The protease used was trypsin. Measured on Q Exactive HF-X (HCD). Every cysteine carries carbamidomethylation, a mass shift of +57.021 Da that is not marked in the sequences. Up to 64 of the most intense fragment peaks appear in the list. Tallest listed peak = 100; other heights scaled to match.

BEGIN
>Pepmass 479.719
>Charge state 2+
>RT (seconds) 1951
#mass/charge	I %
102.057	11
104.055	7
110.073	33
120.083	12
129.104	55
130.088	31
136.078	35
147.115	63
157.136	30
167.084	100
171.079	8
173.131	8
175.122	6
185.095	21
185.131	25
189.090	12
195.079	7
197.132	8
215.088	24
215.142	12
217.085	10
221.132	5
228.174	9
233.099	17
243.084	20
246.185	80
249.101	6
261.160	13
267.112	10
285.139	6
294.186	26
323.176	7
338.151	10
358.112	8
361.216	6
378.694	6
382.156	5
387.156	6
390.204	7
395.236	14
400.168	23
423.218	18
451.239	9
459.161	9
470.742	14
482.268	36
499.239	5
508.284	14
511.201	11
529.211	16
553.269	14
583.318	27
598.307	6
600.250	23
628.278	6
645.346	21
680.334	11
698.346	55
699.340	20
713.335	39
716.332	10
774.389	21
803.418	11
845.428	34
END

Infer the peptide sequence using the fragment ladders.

At charge 2+, a precursor m/z of 479.719 gives a neutral mass of 957.423 Da.

We read the y series from the C-terminus, starting from water plus a proton (19.018):
y1 147.115: +128.097 = K
y2 294.186: +147.071 = F
y3 395.236: +101.050 = T
y4 482.268: +87.032 = S
y5 583.318: +101.050 = T
y6 698.346: +115.028 = D
Step from the last y ion to MH+: 260.08 = possibly E + M (order not shown)

Sequence with mass gaps: <260.08>DTSTFK.

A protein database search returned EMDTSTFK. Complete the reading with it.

260.08 Da is EM, whose residues add up to 260.083.
Total: 957.411 Da calculated, 957.423 Da from the precursor.

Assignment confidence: 99%
Ions assigned:
a1 102.06
M immonium 104.06
F immonium 120.08
y1-18 129.10
y1-17 130.09
y1 147.12
a2 233.10
b2-18 243.08
y2 294.19
b3-18 358.11
y3 395.24
b4-18 459.16
y4 482.27
y5 583.32
y6-18 680.33
y6 698.35
Likely co-fragmented peptide: IAEHFDVK, charge 2, m/z 479.76; its peaks: b2 185.13, y2 246.19, y3 361.22, b4 451.24, y4 508.28, b5 598.31, y5 645.35, b6 713.34, y6 774.39, y7 845.43